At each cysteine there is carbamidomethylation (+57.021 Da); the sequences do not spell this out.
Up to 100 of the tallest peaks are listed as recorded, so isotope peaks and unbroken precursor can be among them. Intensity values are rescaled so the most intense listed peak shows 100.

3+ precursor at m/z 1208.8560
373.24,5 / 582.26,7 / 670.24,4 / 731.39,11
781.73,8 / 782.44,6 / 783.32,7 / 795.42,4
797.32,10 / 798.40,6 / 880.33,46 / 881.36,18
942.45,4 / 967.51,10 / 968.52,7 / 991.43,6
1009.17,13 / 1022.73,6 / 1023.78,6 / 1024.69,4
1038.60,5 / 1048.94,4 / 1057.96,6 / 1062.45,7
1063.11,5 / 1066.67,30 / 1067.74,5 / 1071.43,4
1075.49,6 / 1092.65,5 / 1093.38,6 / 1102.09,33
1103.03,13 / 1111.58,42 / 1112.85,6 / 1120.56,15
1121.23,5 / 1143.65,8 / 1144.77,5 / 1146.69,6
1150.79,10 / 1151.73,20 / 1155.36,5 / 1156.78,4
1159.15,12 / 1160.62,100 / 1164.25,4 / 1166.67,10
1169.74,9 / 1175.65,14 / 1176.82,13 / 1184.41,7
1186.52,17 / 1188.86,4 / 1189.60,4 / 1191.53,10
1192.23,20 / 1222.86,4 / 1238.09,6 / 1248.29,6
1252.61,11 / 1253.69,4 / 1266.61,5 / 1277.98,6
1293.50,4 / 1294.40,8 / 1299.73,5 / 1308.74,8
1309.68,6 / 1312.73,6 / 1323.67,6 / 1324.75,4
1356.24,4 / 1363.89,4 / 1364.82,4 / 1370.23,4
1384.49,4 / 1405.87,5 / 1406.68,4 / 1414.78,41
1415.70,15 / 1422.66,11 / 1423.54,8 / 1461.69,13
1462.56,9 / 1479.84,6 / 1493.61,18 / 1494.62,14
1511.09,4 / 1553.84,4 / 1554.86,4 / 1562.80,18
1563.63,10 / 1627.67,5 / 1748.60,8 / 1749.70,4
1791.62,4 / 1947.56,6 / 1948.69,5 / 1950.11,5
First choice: DGQAEPAQPEQAAEAPAESSAQPNQLEPGASS[+79.9663]PER (confidence 0.70); or DGQAEPAQPEQAAEAPAESSAQPNQLEPGAS[+79.9663]SPER (confidence 0.20)
Taxon: Mus musculus
Marked peaks, assuming the first: 731.39 -> y13^2+, 782.44 -> y8-H3PO4, 783.32 -> y7, 795.42 -> y14^2+, 797.32 -> b8, 798.40 -> b8 isotope, 880.33 -> y8, 881.36 -> y8 isotope, 991.43 -> y9-H2O, 1066.67 -> y20^2+, 1102.09 -> y21^2+, 1166.67 -> y22^2+, 1266.61 -> y12-H3PO4, 1293.50 -> b13, 1308.74 -> b26^2+, 1414.78 -> y27^2+, 1422.66 -> b14, 1423.54 -> b14 isotope, 1461.69 -> y13, 1462.56 -> y13 isotope, 1493.61 -> b15, 1494.62 -> b15 isotope, 1562.80 -> y15-H3PO4 or y30^2+

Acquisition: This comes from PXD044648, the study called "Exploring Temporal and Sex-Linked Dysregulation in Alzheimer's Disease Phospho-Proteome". Taxon: Mus musculus. Conditions of this sample: material: hippocampus; time: 9 months of age; extract: TiO2-enriched phosphopeptides. Protease: trypsin. Instrument: LTQ Orbitrap Elite, CID. MS2 resolution: low (0.5 m/z tolerance).